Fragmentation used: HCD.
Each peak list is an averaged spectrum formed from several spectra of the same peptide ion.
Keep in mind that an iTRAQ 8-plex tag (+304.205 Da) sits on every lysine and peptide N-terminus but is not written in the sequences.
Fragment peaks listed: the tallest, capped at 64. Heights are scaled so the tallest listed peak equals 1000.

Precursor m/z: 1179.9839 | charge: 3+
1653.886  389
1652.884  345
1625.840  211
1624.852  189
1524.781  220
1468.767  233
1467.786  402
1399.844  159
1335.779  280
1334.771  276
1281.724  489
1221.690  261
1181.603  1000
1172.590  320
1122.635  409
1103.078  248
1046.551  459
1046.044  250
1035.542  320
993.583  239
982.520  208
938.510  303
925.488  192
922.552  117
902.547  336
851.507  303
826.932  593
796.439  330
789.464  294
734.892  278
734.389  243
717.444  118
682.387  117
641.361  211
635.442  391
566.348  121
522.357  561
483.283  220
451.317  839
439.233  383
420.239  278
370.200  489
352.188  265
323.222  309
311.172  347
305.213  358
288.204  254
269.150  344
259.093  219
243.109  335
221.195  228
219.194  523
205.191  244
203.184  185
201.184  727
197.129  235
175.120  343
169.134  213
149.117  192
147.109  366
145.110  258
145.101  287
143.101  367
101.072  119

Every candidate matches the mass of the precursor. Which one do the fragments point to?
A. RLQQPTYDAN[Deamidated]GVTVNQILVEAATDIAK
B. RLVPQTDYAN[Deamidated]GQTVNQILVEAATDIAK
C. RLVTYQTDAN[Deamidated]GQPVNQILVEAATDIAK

RLVTYQTDAN[Deamidated]GQPVNQILVEAATDIAK, candidate C. Matched b and y ion counts: 10 for A, 10 for B and 17 for C.

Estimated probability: 0.99
Assignments:
- 451.317: y1
- 826.932: b12++
- 522.357: y2
- 1281.724: b8
- 1046.551: b16++ iso1
- 1122.635: y8
- 1467.786: b10
- 635.442: y3
- 1653.886: b12 iso1
- 439.233: QPVN internal
- 305.213: cleaved tag
- 311.172: PVN internal
- 1652.884: b12
- 851.507: y5
- 1335.779: y10 iso1
- 734.892: b10++ iso1
- 1334.771: y10
- 1221.690: y9
- 1046.044: b16++
- 734.389: b10++
- 993.583: y7
- 1468.767: b10 iso1
- 1524.781: b11
- 641.361: b8++
- 1625.840: a12 iso1
- 1624.852: a12
- 101.072: immonium Q
- 922.552: y6